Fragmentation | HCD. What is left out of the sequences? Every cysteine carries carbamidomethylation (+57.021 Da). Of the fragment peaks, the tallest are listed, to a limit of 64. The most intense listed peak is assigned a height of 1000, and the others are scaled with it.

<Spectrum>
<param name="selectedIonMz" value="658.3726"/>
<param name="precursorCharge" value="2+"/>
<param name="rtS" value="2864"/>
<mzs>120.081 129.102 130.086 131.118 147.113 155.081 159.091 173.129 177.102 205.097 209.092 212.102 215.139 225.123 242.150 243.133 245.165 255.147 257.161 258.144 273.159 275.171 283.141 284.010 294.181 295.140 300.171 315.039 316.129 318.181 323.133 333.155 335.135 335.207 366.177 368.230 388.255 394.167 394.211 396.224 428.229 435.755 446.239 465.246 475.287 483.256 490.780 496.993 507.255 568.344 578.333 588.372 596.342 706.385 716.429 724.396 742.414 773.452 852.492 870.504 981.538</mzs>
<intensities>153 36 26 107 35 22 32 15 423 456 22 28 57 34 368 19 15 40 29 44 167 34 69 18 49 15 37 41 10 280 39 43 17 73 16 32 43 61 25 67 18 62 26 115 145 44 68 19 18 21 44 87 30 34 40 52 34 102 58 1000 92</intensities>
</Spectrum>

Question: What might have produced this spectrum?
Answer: GFLQPGGALSLQK
Estimated confidence: almost certain, 99%

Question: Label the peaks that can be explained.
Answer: 147.11: y1 | 275.17: y2 | 388.26: y3 | 475.29: y4 | 588.37: y5 | 716.43: y7 | 773.45: y8 | 870.50: y9 | 435.76: y9(2+) | 205.10: b2 | 318.18: b3 | 446.24: b4 | 129.10: y1-18 | 130.09: y1-17 | 257.16: y2-18 | 258.14: y2-17 | 852.49: y9-18 | 981.54: y10-17 | 490.78: y10-18(2+) | 300.17: b3-18 | 428.23: b4-18 | 177.10: a2 | 155.08: int. PG | 212.10: int. PGG | 242.15: int. LQ | 283.14: int. QPG | 396.22: int. LQPG | 483.26: int. PGGALS | 120.08: immonium F

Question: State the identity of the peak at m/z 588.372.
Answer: m/z 588.372 is identified as y5, representing the last 5 residues (LSLQK), charge 1+.

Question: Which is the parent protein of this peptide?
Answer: G protein pathway suppressor 2 (GPS2, Q13227), residues 242 to 254.

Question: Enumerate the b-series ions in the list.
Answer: b2, b3 and b4.

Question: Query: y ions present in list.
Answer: y1, y2, y3, y4, y5, y7, y8 and y9.